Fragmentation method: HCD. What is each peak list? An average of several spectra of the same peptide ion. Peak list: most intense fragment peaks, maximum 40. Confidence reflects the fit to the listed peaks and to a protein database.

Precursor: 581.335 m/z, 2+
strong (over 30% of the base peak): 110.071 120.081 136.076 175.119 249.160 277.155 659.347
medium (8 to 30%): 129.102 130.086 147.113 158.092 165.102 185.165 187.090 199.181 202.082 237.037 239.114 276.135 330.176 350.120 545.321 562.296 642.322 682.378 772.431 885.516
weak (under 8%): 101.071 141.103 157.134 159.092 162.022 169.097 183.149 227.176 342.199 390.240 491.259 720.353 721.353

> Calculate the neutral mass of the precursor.
That works out to 1160.655 Da: (m/z − 1.00728) × 2.

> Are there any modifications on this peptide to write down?
Negative.

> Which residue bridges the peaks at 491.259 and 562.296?
Here the gap is 71.037, a match for alanine (A) with its residue mass of 71.037.

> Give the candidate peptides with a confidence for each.
- LYILPASQTR | 0.99

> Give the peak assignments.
{"Q immonium": 101.071, "Y immonium": 136.076, "internal PA-CO": 141.103, "y(1)-NH3": 158.092, "internal PA": 169.097, "y(1)": 175.119, "internal IL-CO": 199.181, "internal IL": 227.176, "a(2)": 249.160, "b(2)": 277.155, "y(6)++": 330.176, "b(3)": 390.240, "y(4)": 491.259, "y(5)": 562.296, "y(6)-NH3": 642.322, "y(6)": 659.347, "y(7)": 772.431, "y(8)": 885.516}